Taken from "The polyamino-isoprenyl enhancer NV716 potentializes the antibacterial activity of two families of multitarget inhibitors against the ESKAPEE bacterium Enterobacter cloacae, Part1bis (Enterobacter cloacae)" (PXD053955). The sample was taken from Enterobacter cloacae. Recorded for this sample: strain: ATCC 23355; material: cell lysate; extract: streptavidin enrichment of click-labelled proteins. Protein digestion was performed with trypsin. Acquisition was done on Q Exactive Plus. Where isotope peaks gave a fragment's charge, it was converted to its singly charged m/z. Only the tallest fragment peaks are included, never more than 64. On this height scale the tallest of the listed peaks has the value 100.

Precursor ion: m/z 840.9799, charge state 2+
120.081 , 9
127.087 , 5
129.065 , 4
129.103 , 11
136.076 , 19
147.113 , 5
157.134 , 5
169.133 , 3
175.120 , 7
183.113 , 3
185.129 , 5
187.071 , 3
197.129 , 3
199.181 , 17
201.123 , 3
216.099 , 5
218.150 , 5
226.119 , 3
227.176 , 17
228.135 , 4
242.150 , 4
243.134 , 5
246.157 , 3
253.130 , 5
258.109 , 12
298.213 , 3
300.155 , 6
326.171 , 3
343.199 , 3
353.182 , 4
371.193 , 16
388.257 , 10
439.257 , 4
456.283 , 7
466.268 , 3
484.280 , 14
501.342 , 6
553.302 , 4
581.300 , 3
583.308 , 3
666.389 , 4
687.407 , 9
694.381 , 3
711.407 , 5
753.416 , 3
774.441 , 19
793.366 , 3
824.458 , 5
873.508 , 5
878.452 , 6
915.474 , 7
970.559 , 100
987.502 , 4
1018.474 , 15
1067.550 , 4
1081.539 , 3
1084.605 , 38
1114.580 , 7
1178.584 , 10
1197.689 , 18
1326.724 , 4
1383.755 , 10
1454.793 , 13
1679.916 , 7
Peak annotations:
* 129.065 = internal-AG
* 129.103 = y(1)-H2O
* 147.113 = y(1)
* 157.134 = internal-LA-CO
* 169.133 = internal-PV-CO
* 185.129 = internal-LA
* 187.071 = internal-GE
* 197.129 = internal-PV
* 199.181 = a(2)
* 201.123 = y(2)-NH3
* 218.150 = y(2)
* 227.176 = b(2)
* 228.135 = internal-LN
* 242.150 = internal-LAG
* 243.134 = internal-EL
* 258.109 = internal-AGE
* 298.213 = b(3)
* 300.155 = internal-GEL
* 371.193 = internal-LAGE
* 388.257 = y(4)
* 456.283 = a(5)
* 466.268 = b(5)-H2O
* 484.280 = b(5)
* 501.342 = y(5)
* 583.308 = internal-PVSGEI
* 687.407 = y(7)
* 694.381 = b(7)-NH3
* 711.407 = b(7)
* 774.441 = y(8)
* 873.508 = y(9)
* 970.559 = y(10)
* 1084.605 = y(11)
* 1197.689 = y(12)
* 1326.724 = y(13)
* 1383.755 = y(14)
* 1454.793 = y(15)
Candidate: LLAGELNPVSGEIGLAK
Posterior probability: 99%
Alternatives: none close
Mods: none
Calculated monoisotopic mass: 1679.9458 Da
Share of listed intensity explained: 71%
Backbone bonds with an ion: 13 of 16
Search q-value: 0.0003
Observed mass: 1679.945 Da